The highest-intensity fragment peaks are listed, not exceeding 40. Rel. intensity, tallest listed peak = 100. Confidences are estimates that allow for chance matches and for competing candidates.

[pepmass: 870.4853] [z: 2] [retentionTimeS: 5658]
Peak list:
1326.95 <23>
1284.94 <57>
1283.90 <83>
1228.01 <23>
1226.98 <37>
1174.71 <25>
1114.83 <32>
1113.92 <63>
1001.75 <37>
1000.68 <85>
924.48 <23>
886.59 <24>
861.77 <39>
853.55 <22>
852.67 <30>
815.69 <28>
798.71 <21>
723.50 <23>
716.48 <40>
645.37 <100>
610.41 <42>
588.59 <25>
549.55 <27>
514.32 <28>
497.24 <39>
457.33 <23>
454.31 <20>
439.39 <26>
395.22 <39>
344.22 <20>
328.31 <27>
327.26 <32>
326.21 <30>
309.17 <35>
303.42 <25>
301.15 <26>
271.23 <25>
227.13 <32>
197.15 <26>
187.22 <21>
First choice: QSQIGLINAVAGGIN(+0.98)GVK (0.95)
PTMs: deamidation on N15; Elemental formula: C75H130N22O25; Calculated mass: 1738.9577 Da; Share of listed intensity explained: 69%; Cleavages seen: 11 of 17; From protein: Uncharacterized protein DR_0888 (DR_0888, Q9RVY3); Location: 45-62; Measured neutral mass: 1738.956 Da; Order taken from the database: Q1-Q3, G13-N15, G16-K18
Peak labels:
645.37  y7
1000.68  y11
1283.90  y14
1113.92  y12
1284.94  y14+i
610.41  b6-NH3
716.48  y8
497.24  b5-NH3
861.77  precursor-H2O²⁺
1001.75  y11+i
1226.98  y13
327.26  b3-NH3
1114.83  y12+i
326.21  b3-H2O
815.69  y9
514.32  b5
439.39  b4-H2O
588.59  y6
303.42  y3
886.59  y10
457.33  b4
723.50  b7-NH3
1228.01  y13+i
344.22  b3

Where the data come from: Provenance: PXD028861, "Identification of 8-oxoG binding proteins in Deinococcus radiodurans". This sample is of Deinococcus radiodurans R1 = ATCC 13939 = DSM 20539 origin. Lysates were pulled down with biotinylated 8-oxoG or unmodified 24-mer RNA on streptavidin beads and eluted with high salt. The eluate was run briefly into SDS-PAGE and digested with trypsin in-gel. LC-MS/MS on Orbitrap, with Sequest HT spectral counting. Sample details: strain: R1 (ATCC 13939); material: whole-cell lysate; genotype: wild type; treatment: 8-oxoG-modified RNA bait; medium: TGY; time: harvested at OD600 0.8; extract: RNA affinity pull-down eluate. The enzyme used for digestion was trypsin. Precursors were fragmented using HCD. Fragments were measured at unit resolution, so match them within 0.5 m/z.